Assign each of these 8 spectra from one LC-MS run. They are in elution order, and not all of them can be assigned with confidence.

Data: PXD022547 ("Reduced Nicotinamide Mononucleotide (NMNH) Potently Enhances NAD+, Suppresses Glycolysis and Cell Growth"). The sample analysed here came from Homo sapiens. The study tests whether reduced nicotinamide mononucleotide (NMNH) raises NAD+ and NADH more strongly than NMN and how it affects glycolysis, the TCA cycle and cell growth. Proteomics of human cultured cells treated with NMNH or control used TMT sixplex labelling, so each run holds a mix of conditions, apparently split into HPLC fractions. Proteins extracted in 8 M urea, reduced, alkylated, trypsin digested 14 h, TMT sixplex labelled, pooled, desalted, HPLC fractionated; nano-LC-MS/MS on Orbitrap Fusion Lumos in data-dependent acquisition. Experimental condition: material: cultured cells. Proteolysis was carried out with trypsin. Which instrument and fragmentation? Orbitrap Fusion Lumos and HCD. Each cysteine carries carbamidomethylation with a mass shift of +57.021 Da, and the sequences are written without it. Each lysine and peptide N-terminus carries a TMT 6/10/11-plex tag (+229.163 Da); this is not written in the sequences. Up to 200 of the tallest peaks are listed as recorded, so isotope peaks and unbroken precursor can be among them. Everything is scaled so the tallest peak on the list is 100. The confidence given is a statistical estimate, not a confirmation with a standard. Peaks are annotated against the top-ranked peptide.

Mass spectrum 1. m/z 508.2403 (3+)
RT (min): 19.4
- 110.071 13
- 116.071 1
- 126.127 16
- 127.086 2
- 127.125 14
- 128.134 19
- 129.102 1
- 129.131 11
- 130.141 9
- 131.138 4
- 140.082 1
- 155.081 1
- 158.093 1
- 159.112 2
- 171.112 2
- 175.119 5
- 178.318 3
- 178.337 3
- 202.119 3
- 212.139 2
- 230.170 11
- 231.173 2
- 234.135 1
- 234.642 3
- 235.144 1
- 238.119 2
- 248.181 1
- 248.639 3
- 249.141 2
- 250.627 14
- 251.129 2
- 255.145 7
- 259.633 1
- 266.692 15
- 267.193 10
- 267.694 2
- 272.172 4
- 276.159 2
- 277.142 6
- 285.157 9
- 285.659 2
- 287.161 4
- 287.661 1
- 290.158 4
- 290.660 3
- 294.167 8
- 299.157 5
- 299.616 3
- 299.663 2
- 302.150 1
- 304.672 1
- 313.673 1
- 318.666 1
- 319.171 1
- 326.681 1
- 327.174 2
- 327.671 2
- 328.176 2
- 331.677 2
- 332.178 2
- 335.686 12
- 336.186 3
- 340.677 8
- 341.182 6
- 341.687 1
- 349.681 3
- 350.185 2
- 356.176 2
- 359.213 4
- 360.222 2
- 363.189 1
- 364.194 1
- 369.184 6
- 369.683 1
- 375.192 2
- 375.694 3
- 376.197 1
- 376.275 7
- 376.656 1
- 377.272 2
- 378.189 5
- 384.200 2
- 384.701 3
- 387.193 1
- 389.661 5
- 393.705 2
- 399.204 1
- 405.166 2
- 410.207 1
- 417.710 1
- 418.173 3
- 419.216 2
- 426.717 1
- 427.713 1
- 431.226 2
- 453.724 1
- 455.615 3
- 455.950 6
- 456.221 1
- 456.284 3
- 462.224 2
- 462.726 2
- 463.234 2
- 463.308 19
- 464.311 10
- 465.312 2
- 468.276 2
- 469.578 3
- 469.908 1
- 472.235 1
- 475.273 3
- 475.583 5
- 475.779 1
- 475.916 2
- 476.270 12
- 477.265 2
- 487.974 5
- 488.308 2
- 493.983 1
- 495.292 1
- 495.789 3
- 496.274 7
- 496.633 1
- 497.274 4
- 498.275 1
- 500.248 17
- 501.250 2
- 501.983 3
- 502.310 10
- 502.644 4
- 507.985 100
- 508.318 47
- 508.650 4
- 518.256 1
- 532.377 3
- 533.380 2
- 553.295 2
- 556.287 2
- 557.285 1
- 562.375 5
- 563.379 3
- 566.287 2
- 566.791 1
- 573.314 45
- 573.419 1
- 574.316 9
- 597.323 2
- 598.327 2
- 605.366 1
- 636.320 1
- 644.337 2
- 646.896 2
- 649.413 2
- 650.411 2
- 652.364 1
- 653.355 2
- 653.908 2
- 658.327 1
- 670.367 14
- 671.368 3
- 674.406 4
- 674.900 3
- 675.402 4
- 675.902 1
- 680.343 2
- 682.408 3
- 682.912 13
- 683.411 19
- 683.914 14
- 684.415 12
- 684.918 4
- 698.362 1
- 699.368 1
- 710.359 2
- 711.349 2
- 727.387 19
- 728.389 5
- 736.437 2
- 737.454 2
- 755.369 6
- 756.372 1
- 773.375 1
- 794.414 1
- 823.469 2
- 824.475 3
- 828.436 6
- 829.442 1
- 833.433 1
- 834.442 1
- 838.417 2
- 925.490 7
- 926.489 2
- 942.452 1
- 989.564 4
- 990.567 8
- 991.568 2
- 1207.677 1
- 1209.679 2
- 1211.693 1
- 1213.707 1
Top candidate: not identified
Seems to contain ions of: EHTTSSSVSK (3+, m/z 507.62): y1 376.28, y2 463.31, b2 496.27, y3 562.38, b3 597.32, b4 698.36, y5 736.44, y6 823.47

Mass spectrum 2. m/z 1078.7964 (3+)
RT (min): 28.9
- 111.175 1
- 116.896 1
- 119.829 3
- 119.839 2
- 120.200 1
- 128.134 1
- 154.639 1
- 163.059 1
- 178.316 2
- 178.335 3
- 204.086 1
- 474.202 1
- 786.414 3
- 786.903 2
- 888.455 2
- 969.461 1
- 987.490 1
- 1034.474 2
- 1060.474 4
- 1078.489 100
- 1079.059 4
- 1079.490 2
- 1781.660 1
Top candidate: not identified

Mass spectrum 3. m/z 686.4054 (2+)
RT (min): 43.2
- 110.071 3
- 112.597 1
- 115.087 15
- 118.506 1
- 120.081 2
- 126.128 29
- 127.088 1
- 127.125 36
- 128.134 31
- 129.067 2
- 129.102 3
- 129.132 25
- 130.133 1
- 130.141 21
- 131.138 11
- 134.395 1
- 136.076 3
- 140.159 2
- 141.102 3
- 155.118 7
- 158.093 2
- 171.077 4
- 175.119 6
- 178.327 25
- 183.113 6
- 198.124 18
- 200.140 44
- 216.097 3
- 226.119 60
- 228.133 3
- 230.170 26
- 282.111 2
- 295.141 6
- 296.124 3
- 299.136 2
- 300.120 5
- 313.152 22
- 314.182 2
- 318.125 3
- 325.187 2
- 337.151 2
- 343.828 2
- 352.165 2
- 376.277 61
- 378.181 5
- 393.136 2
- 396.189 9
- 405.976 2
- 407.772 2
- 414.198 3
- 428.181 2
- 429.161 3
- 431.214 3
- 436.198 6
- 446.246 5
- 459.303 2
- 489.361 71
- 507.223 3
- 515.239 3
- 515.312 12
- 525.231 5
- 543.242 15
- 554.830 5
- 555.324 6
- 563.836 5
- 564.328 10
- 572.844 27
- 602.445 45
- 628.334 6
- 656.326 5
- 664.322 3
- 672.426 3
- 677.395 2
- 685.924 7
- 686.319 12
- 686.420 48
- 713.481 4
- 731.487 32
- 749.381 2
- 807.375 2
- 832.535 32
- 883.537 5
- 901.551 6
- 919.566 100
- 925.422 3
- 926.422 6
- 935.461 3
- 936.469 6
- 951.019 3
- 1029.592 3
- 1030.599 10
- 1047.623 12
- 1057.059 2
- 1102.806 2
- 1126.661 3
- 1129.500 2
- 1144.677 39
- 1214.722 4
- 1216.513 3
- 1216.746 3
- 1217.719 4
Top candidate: unknown

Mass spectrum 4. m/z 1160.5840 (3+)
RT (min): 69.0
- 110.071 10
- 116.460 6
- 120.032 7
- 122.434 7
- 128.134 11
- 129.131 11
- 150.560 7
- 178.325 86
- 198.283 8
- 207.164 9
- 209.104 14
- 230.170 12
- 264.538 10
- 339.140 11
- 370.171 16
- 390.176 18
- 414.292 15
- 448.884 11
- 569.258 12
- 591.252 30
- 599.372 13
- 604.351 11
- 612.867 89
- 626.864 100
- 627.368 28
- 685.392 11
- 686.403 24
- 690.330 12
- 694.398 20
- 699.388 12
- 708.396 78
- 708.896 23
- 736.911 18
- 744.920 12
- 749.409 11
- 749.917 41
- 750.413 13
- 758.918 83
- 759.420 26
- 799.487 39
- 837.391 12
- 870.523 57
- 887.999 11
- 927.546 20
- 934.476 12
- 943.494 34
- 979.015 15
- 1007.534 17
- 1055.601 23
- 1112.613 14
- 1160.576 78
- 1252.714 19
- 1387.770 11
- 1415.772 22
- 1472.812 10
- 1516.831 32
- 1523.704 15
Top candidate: none found

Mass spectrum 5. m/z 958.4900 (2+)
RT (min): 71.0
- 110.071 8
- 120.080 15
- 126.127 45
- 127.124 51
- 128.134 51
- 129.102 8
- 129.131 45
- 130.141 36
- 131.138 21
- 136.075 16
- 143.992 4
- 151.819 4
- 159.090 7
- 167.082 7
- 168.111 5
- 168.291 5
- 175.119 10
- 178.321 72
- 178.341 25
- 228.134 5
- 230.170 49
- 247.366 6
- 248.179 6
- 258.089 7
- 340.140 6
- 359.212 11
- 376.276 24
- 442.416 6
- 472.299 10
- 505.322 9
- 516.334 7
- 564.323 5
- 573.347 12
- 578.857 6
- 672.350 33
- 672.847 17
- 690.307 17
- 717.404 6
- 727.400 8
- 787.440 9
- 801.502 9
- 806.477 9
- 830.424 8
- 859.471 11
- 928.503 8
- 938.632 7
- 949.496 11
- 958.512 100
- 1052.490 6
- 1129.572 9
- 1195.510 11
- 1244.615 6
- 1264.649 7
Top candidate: no peptide assigned

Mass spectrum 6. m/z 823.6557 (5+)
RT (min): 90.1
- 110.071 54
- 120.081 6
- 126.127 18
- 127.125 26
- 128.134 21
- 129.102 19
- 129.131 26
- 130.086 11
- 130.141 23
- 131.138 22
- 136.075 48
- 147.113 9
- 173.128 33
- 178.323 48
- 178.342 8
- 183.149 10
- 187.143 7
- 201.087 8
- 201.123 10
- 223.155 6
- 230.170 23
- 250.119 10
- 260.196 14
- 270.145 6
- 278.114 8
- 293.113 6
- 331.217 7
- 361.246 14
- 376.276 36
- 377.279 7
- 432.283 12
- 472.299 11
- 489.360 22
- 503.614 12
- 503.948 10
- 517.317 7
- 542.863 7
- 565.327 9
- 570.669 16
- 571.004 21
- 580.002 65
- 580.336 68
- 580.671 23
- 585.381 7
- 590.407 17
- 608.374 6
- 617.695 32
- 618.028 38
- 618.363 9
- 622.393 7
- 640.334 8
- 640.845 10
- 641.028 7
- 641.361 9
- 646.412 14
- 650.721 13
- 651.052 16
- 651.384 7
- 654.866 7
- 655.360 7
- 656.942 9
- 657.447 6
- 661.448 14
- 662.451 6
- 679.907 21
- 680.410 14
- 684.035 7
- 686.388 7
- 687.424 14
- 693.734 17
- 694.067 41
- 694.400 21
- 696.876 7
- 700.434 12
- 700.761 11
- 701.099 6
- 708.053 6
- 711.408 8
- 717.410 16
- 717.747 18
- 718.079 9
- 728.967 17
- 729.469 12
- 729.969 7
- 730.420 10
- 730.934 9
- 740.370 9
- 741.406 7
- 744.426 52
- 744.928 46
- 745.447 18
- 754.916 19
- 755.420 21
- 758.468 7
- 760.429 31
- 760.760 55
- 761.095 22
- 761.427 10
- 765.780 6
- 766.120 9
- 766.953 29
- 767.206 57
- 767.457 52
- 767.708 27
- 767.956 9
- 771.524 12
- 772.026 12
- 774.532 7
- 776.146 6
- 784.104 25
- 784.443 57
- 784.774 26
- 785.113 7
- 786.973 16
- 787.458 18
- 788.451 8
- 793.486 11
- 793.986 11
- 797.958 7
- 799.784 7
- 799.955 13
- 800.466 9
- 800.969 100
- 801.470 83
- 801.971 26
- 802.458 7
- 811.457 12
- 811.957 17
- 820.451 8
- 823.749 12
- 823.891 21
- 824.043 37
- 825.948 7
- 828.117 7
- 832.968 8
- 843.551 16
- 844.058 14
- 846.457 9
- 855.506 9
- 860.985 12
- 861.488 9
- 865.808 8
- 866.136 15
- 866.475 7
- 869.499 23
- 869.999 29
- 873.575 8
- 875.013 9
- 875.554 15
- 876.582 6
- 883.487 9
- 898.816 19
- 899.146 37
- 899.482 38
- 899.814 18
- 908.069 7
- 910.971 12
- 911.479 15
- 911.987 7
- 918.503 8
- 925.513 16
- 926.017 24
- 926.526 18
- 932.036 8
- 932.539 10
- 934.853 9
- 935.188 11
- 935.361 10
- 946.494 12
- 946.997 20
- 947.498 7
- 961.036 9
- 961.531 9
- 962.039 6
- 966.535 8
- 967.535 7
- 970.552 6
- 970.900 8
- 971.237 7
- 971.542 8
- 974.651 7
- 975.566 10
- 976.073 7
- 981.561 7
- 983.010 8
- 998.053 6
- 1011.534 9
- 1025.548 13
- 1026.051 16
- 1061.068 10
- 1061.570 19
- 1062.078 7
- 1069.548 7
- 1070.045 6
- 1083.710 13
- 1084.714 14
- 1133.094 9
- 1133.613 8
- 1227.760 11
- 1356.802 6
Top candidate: unidentified

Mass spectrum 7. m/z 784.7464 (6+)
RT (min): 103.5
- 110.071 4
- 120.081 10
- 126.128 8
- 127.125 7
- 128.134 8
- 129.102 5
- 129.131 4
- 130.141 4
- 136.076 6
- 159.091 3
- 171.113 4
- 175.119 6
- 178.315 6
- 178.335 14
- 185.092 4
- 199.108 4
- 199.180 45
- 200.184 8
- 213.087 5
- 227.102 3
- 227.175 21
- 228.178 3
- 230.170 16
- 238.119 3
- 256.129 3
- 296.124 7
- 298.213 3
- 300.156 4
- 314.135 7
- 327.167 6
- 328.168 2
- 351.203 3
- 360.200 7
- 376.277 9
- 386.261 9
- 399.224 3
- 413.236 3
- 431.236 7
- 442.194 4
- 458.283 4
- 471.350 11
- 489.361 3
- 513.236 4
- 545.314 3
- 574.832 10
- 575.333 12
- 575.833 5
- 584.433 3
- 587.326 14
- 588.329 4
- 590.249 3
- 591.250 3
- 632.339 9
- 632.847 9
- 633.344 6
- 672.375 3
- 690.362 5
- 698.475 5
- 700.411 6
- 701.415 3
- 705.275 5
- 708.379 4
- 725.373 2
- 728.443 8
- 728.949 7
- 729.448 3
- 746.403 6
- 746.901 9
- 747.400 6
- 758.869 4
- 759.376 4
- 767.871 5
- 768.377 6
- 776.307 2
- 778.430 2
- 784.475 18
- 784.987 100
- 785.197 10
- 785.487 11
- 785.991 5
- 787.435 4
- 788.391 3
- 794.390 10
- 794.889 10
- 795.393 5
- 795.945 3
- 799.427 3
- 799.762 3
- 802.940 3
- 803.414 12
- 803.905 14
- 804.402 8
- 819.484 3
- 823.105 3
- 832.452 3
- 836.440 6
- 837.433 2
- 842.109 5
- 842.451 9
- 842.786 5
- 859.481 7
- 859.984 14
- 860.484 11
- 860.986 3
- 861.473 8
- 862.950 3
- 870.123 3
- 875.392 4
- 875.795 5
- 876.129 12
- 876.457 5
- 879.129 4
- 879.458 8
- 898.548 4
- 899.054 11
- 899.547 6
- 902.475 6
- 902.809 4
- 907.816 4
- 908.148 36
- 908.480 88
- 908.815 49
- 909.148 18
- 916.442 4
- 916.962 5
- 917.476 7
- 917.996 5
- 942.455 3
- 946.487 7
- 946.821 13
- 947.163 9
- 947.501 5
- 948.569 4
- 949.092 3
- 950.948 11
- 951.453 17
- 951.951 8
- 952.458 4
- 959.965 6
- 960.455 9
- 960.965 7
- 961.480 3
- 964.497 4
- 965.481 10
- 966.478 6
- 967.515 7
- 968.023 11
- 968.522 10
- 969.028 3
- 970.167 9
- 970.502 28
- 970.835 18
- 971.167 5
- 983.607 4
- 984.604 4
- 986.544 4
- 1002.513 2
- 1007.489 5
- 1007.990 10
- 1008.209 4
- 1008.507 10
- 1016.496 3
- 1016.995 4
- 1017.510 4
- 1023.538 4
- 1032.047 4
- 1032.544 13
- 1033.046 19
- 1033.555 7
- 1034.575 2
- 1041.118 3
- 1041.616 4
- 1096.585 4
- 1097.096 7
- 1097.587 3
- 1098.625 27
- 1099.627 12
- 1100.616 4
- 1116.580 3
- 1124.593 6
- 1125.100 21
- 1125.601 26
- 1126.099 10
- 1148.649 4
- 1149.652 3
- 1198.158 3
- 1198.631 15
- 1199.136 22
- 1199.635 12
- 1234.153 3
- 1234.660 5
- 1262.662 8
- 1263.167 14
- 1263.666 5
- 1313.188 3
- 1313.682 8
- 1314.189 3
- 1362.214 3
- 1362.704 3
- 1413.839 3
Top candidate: no confident match

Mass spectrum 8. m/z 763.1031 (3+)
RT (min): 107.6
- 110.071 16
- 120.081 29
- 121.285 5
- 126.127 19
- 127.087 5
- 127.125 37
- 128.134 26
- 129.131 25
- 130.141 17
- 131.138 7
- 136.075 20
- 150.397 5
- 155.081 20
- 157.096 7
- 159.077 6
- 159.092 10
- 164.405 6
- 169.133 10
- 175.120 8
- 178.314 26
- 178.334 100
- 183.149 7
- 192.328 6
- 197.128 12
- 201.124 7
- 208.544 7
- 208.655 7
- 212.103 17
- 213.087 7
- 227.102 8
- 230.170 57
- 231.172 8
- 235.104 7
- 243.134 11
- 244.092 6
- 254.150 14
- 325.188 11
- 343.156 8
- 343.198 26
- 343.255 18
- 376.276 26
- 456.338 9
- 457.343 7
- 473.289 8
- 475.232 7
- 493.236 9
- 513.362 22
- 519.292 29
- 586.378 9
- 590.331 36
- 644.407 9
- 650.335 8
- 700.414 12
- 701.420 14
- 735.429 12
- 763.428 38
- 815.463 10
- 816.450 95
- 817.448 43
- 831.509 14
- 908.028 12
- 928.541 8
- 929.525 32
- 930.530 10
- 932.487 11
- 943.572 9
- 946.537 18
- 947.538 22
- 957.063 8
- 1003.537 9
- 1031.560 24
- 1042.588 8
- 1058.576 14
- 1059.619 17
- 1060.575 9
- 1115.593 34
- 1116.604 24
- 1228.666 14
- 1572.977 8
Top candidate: no reliable match